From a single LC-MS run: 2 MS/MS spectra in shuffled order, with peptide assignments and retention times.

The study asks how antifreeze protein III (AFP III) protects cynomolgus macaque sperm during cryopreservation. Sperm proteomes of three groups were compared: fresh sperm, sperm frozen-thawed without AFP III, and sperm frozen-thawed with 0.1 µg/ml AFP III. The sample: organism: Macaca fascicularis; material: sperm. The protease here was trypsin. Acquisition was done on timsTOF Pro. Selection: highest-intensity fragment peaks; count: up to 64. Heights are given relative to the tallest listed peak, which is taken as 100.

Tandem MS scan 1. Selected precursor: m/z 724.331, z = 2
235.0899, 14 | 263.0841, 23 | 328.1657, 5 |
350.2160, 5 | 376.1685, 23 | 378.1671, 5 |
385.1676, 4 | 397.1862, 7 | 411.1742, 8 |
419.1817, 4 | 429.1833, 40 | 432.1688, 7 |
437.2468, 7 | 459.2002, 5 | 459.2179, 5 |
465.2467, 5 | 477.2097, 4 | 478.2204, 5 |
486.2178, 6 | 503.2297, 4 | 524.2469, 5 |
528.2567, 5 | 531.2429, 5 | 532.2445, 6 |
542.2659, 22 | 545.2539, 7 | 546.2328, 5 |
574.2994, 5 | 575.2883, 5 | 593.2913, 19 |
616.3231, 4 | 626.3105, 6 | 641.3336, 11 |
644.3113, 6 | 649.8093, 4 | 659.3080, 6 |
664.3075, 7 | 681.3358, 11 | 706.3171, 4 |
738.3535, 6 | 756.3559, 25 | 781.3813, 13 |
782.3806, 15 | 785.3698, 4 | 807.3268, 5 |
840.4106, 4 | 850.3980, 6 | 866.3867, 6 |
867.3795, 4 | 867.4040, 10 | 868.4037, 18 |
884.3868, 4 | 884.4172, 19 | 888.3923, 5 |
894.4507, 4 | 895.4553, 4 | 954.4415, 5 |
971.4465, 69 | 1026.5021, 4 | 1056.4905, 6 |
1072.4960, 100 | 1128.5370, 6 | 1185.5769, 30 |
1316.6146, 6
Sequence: MMITSQDVLHSW 99%
Explained peaks: 429.18: y3, 542.27: y4, 641.33: y5, 756.36: y6, 884.42: y7, 971.45: y8, 1072.50: y9, 1185.58: y10, 593.29: y10^2+, 1316.61: y11, 263.08: b2, 376.17: b3, 477.21: b4, 807.33: b7, 411.17: y3-18, 738.35: y6-18, 649.81: y11-18^2+, 459.20: b4-18, 546.23: b5-18, 888.39: b8-18, 235.09: a2, 350.22: int. VLH, 432.17: int. TSQD, 437.25: int. VLHS
Retention time: 55.5 min

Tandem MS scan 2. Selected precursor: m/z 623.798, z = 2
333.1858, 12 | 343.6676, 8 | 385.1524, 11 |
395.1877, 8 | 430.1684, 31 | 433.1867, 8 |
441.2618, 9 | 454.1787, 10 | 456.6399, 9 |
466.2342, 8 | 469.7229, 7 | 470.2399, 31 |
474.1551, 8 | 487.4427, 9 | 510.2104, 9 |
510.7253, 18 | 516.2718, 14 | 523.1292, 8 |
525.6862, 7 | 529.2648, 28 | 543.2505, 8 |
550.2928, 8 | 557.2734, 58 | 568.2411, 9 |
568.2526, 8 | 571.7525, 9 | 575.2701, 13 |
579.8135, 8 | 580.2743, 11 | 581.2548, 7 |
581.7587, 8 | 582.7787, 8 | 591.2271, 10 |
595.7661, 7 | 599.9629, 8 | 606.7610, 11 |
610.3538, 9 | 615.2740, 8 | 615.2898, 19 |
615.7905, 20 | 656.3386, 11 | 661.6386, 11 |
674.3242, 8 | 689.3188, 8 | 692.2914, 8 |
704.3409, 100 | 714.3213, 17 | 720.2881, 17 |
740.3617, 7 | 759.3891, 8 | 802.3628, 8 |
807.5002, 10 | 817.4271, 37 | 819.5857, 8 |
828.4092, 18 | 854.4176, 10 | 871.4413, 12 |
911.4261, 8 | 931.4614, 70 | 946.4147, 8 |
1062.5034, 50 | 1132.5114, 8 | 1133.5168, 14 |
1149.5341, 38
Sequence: PSMNLFSHGTR 99%
Explained peaks: 333.19: y3, 470.24: y4, 557.27: y5, 704.34: y6, 817.43: y7, 931.46: y8, 466.23: y8^2+, 1062.50: y9, 1149.53: y10, 575.27: y10^2+, 430.17: b4, 543.25: b5, 343.67: y6-18^2+, 1132.51: y10-17, 615.29: parent-17^2+, 615.79: parent-17^2+ isotope
Retention time: 32.2 min